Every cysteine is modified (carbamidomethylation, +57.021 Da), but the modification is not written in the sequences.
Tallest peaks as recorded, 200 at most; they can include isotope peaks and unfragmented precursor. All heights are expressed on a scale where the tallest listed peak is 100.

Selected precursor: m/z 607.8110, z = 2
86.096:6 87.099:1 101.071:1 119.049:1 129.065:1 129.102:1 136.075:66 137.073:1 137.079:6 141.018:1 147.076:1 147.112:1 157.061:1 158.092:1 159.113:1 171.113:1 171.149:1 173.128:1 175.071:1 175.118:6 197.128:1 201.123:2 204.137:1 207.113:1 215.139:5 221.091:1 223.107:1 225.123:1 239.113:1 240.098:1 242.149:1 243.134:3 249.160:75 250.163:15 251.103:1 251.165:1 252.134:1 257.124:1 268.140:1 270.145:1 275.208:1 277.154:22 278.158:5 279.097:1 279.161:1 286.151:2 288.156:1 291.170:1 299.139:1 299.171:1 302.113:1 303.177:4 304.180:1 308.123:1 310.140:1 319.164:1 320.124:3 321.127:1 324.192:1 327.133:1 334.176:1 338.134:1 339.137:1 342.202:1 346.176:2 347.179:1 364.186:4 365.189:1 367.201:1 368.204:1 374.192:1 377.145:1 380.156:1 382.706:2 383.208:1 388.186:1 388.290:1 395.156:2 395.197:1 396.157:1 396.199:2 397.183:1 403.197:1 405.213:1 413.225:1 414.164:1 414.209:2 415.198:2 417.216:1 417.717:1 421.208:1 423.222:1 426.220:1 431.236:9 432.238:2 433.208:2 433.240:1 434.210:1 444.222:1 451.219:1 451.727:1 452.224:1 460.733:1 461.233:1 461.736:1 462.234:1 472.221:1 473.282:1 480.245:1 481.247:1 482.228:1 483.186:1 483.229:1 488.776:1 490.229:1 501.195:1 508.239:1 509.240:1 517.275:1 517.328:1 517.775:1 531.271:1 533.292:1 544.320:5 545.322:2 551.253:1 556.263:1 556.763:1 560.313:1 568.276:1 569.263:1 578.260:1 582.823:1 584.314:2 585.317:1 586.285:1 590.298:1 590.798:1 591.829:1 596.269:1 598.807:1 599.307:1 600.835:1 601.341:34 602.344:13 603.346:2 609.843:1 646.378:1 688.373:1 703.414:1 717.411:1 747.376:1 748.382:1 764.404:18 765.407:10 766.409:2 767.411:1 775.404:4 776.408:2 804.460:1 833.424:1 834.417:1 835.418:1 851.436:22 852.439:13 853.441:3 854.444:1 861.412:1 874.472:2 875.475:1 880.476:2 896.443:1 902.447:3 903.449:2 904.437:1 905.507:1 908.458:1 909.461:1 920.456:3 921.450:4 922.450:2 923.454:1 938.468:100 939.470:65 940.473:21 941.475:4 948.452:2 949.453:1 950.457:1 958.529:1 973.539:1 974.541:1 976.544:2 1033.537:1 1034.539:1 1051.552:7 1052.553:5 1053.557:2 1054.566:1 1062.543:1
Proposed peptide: YLSSYGIQQR (confidence 0.99)
Calculated monoisotopic mass: 1213.6091 Da | Bonds covered: 9 of 9
Interpreted peaks: [(938.468, "y(8)"), (249.160, "a(2)"), (136.075, "Imm-Y"), (939.470, "y(8) iso1"), (601.341, "y(5)"), (277.154, "b(2)"), (851.436, "y(7)"), (940.473, "y(8) iso2"), (764.404, "y(6)"), (250.163, "a(2) iso1"), (602.344, "y(5) iso1"), (852.439, "y(7) iso1"), (765.407, "y(6) iso1"), (431.236, "y(3)"), (1051.552, "y(9)"), (137.079, "Imm-Y iso1"), (86.096, "Imm-L/I"), (175.118, "y(1)"), (1052.553, "y(9) iso1"), (544.320, "y(4)"), (278.158, "b(2) iso1"), (303.177, "y(2)"), (941.475, "y(8) iso3"), (364.186, "b(3)"), (320.124, "SSY-H2O internal"), (920.456, "y(8)-H2O"), (853.441, "y(7) iso2"), (346.176, "b(3)-H2O"), (432.238, "y(3) iso1"), (766.409, "y(6) iso2"), (603.346, "y(5) iso2"), (201.123, "LS internal"), (395.156, "SSYG internal"), (414.209, "y(3)-NH3"), (382.706, "y(6)++"), (433.208, "b(4)-H2O"), (545.322, "y(4) iso1"), (1053.557, "y(9) iso2"), (286.151, "y(2)-NH3"), (584.314, "y(5)-NH3"), (251.165, "a(2) iso2"), (383.208, "y(6)++ iso1"), (147.076, "SS-CO internal"), (223.107, "SY-CO internal"), (338.134, "SSY internal"), (270.145, "LSS-H2O internal"), (175.071, "SS internal"), (834.417, "y(7)-NH3"), (365.189, "b(3) iso1"), (462.234, "YGIQ internal"), (321.127, "SSY-H2O internal iso1"), (747.376, "y(6)-NH3"), (434.210, "b(4)-H2O iso1"), (299.171, "GIQ internal"), (585.317, "y(5)-NH3 iso1"), (1033.537, "y(9)-H2O"), (173.128, "LS-CO internal"), (158.092, "y(1)-NH3"), (854.444, "y(7) iso3"), (1034.539, "y(9)-H2O iso1"), (599.307, "p-H2O++ iso1"), (413.225, "y(3)-H2O"), (334.176, "YGI internal"), (251.103, "SY internal"), (396.157, "SSYG internal iso1"), (308.123, "SYG internal"), (417.216, "y(7)-H2O++"), (833.424, "y(7)-H2O"), (460.733, "y(8)-H2O++"), (257.124, "QQ internal"), (423.222, "a(4)"), (598.807, "p-H2O++"), (417.717, "y(7)-H2O++ iso1"), (748.382, "y(6)-NH3 iso1"), (347.179, "b(3)-H2O iso1"), (304.180, "y(2) iso1"), (157.061, "SS-H2O internal"), (421.208, "SYGI internal"), (242.149, "IQ internal"), (517.275, "y(9)-H2O++"), (767.411, "y(6) iso3"), (835.418, "y(7)-NH3 iso1"), (596.269, "b(5)-H2O"), (288.156, "LSS internal"), (279.161, "b(2) iso2"), (101.071, "Imm-Q"), (433.240, "y(3) iso2"), (1054.566, "y(9) iso3"), (451.219, "b(4)"), (426.220, "y(7)++"), (374.192, "y(6)-NH3++"), (339.137, "SSY internal iso1"), (171.113, "GI internal"), (221.091, "YG internal"), (87.099, "Imm-L/I iso1")]
Another precursor seems to contribute: EIVVSQSGIQR/2 at m/z 608.34, with b(2) 243.134, b(3) 342.202, y(4) 473.282, y(5) 560.313, y(6) 688.373, y(7) 775.404, y(8) 874.472, y(9) 973.539

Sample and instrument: Organism(s): Prevotella intermedia ATCC 25611 = DSM 20706. Sample conditions: strain: ATCC 25611. Cleavage enzyme: trypsin. The instrument used was Orbitrap Fusion Lumos.